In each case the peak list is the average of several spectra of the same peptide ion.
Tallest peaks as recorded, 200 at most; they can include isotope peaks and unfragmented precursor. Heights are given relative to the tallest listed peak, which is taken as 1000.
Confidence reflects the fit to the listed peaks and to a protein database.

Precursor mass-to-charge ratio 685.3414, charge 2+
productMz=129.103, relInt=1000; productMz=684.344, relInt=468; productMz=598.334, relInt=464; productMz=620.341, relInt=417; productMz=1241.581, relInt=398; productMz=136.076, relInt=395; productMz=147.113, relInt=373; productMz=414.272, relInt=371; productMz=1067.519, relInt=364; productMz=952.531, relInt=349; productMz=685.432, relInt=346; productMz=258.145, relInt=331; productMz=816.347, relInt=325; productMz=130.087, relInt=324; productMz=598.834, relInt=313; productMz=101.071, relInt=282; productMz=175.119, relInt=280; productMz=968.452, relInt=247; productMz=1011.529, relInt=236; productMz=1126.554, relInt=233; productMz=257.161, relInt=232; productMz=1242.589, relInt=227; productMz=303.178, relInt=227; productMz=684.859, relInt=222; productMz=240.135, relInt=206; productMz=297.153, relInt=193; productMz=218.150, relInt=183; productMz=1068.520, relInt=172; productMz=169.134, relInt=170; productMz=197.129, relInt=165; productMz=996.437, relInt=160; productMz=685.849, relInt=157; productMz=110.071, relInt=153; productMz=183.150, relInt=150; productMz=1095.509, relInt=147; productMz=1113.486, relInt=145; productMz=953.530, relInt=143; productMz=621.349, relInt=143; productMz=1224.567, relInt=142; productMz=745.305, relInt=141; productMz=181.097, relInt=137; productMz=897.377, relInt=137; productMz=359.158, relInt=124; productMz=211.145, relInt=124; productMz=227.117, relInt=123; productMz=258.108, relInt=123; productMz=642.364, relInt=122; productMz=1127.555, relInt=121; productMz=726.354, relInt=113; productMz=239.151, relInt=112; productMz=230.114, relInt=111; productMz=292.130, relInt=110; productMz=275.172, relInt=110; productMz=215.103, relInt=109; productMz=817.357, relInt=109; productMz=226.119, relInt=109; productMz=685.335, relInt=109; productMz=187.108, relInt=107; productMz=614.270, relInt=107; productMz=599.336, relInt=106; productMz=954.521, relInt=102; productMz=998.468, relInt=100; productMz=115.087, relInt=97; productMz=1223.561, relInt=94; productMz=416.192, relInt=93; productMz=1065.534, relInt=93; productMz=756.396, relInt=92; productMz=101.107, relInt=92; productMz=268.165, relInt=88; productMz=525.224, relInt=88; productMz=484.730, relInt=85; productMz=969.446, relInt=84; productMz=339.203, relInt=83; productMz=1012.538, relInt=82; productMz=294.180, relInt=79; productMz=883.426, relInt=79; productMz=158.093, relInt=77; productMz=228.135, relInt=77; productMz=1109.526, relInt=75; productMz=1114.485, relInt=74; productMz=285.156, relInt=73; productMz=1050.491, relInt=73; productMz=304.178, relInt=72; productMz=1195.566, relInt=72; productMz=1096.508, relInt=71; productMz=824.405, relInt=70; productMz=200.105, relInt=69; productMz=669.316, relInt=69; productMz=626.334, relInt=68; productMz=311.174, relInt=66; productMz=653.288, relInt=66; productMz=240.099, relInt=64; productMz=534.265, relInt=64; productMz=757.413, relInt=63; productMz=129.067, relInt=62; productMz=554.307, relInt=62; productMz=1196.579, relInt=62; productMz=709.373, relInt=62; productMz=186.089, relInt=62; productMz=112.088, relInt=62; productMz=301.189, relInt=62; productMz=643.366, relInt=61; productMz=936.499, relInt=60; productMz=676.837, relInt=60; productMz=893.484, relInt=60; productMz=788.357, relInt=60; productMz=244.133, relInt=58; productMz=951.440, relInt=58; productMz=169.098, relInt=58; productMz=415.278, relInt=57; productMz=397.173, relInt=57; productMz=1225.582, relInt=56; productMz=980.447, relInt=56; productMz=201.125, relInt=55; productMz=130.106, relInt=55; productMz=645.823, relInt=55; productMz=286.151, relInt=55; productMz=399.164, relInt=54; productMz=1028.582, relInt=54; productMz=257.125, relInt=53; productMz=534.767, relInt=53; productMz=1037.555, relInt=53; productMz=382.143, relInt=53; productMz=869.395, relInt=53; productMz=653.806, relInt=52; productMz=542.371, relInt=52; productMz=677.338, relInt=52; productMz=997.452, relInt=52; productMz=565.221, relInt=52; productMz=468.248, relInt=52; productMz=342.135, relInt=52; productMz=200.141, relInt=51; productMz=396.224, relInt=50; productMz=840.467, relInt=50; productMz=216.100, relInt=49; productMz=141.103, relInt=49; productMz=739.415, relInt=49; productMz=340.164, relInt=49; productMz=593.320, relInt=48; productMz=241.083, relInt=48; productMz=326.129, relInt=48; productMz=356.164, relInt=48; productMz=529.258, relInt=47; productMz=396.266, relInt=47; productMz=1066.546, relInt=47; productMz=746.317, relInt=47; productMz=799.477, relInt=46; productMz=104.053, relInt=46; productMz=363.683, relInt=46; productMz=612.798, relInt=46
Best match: KDDGNTIMVVQK, carrying a sodium ion in place of a proton (+21.982 Da) at an undetermined site
Confidence in the match: high
Protein match: Outer membrane lipoprotein SlyB (slyB, P0A905)
Position in protein: 118-129
Species: Escherichia coli
Interpreted peaks:
169.10 → y1
297.15 → y2
396.22 → y3
626.33 → y5
739.42 → y6
840.47 → y7
954.52 → y8
1011.53 → y9
1126.55 → y10
1241.58 → y11
244.13 → b2
359.16 → b3
416.19 → b4
936.50 → y8-H2O
1109.53 → y10-NH3
1223.56 → y11-H2O
1224.57 → y11-NH3
612.80 → y11-NH3(2+)
226.12 → b2-H2O
342.14 → b3-NH3
399.16 → b4-NH3
726.35 → b7-H2O
363.68 → b7-H2O(2+)
101.11 → a1
676.84 → parent-NH3(2+)
685.34 → parent(2+)
101.07 → imm(Q)
104.05 → imm(M)
677.34 → parent-NH3(2+)+i
685.85 → parent(2+)+i
1012.54 → y9+i
1127.56 → y10+i
1225.58 → y11-NH3+i
1242.59 → y11+i

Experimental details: Material from Escherichia coli was analysed. Fragment ions were generated by HCD.